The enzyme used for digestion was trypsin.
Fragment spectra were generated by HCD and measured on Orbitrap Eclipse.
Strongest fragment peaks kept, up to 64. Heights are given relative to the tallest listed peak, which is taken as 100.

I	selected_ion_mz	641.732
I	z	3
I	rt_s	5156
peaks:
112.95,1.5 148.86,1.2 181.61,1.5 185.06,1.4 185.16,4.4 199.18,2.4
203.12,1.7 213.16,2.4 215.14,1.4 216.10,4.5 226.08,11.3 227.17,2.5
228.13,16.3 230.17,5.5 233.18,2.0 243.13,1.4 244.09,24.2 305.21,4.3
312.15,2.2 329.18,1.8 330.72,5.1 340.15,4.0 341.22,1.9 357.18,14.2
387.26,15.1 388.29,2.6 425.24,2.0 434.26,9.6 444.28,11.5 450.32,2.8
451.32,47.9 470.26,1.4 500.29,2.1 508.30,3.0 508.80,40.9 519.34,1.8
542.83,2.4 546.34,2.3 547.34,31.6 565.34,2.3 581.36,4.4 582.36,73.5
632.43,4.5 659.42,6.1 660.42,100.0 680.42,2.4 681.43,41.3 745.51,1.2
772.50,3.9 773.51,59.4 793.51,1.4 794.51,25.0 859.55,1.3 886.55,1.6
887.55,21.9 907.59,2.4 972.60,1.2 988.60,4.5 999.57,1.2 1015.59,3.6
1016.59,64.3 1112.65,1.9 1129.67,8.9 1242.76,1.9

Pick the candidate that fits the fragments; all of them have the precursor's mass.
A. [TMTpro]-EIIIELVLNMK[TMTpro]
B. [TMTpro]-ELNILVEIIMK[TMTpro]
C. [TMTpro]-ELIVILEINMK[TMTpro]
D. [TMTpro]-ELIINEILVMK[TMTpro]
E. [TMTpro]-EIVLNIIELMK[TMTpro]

D, sequence [TMTpro]-ELIINEILVMK[TMTpro].

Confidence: 0.99
Peak annotations:
- 185.16: int LV-CO
- 199.18: int LI-CO
- 213.16: int LV
- 215.14: int EI-CO
- 216.10: int NE-CO
- 226.08: int NE-H2O
- 227.17: int LI
- 228.13: int IN
- 243.13: int EI
- 244.09: int NE
- 305.21: tag ion
- 341.22: y3^2
- 357.18: int INE
- 434.26: b1
- 451.32: y1
- 470.26: int IINE
- 519.34: a2
- 547.34: b2
- 582.36: y2
- 632.43: a3
- 660.42: b3
- 681.43: y3
- 745.51: a4
- 773.51: b4
- 794.51: y4
- 859.55: a5
- 887.55: b5
- 907.59: y5
- 988.60: a6
- 999.57: b6-NH3
- 1016.59: b6
- 1112.65: b7-NH3
- 1129.67: b7
- 1242.76: b8